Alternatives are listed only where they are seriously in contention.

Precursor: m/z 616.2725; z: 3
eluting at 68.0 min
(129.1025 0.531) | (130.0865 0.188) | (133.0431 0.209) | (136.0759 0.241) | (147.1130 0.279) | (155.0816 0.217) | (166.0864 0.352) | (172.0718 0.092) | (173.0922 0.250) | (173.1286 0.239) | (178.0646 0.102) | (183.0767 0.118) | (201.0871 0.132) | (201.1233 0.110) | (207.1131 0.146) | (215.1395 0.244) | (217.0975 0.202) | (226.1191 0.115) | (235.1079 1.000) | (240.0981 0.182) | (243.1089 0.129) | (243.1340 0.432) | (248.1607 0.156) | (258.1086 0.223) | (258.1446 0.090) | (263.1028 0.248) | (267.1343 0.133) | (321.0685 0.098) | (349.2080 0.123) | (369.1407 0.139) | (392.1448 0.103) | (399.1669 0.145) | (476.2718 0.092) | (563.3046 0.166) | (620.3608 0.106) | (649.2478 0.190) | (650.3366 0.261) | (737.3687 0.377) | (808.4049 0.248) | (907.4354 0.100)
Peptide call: DFEQEMSTAASSSSLEK
Confidence: high, 99%
Next best: none found
PTMs: none
Monoisotopic mass: 1845.7938 Da
Matched intensity: 44%
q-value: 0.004
Observed mass: 1845.796 Da
Order taken from the database: D1-F2, Q4-E5, M6-A9, S14-E16
What each peak is:
129.1025: y1-18
130.0865: y1-17
147.1130: y1
235.1079: a2
258.1446: y2-18
263.1028: b2
392.1448: b3
476.2718: y4
563.3046: y5
649.2478: b5
650.3366: y6
737.3687: y7
808.4049: y8

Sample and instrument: Digestion was done with trypsin. Data were collected on Q Exactive.